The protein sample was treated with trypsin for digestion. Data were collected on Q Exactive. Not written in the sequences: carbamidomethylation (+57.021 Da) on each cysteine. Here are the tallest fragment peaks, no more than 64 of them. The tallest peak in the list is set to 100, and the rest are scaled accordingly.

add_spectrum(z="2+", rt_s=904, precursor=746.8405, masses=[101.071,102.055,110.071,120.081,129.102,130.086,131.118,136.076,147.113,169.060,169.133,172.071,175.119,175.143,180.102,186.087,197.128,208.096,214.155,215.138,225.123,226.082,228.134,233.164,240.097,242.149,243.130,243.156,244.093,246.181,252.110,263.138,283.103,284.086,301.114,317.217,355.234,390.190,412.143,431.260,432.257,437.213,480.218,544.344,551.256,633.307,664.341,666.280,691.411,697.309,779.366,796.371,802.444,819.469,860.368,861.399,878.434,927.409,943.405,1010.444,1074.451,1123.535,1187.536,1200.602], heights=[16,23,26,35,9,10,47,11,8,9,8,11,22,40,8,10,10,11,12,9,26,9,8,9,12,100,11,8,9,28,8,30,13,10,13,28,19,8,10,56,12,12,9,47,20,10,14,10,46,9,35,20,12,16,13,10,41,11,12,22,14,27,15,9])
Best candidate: LQLMM[+15.9949]YNNM[+15.9949]FR
Confidence: 0.60
Other candidates: LQLM[+15.9949]MYNNM[+15.9949]FR (prob. 0.40)
These differ only in where the modification sits.
Precursor neutral mass: 1491.666 Da
Peak labels for the leading candidate: 242.149 -> b2, 120.081 -> F immonium, 225.123 -> b2-NH3, 175.119 -> y1, 796.371 -> b6, 355.234 -> b3, 101.071 -> Q immonium, 1187.536 -> y9-CH4SO, 1074.451 -> y8-CH4SO, 860.368 -> y6, 214.155 -> a2, 943.405 -> y7-CH4SO, 136.076 -> Y immonium, 633.307 -> b5, 697.309 -> y5